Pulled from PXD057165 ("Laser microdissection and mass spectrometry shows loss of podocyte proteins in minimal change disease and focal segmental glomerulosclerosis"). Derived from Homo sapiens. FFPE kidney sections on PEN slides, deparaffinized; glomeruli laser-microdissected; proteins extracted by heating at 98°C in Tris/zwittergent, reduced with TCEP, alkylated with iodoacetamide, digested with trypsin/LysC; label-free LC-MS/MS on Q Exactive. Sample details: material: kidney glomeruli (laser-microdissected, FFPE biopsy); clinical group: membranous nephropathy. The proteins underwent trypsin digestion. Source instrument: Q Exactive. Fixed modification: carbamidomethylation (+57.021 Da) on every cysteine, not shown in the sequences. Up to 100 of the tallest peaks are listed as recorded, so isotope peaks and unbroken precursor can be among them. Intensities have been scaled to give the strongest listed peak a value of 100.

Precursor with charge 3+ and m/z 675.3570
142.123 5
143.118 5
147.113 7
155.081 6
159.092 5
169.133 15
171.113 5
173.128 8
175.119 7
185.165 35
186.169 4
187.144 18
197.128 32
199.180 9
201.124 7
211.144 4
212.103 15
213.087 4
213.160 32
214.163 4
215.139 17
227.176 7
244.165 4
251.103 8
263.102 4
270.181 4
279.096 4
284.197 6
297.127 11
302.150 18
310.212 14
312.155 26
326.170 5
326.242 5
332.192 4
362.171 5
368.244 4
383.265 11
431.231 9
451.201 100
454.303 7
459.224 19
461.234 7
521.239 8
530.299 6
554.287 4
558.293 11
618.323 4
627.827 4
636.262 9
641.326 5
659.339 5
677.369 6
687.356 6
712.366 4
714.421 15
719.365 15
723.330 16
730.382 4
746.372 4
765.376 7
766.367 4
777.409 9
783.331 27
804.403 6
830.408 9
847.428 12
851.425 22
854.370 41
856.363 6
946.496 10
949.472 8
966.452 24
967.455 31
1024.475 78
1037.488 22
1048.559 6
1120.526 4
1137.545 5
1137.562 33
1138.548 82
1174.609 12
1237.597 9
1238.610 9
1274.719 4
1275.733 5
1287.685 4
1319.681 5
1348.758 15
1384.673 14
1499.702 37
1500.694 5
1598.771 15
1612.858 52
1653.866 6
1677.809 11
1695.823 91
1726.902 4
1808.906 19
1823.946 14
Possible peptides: {"VTPNPDLLDLVQTADEKR": 0.90}
Error: -4.6 ppm
Explained intensity: 12%
Bond coverage: 11 of 17
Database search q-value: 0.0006
Taxon: Homo sapiens
Precursor neutral mass: 2023.049 Da
Order not shown by the fragments: V1-T2, P5-L7, A14-K17
Annotation:
m/z 1612.858: y14
m/z 719.365: y6
m/z 1823.946: y16
m/z 847.428: y7
m/z 1174.609: y10
m/z 946.496: y8
m/z 830.408: y7-NH3
m/z 173.128: a2
m/z 201.124: b2
m/z 175.119: y1
m/z 530.299: y9++
m/z 1287.685: y11
m/z 270.181: a3
m/z 618.323: y5
m/z 1726.902: y15
Apparently also in the isolation window: ITLPVDFVTADKFDENAK [z=3] - y1 147.113, b2 215.139, y3 332.192, y4 461.234, y6 723.330, y7 851.425, y8 966.452, y9 1037.488, y12 1384.673, y13 1499.702, y14 1598.771, y15 1695.823, y16 1808.906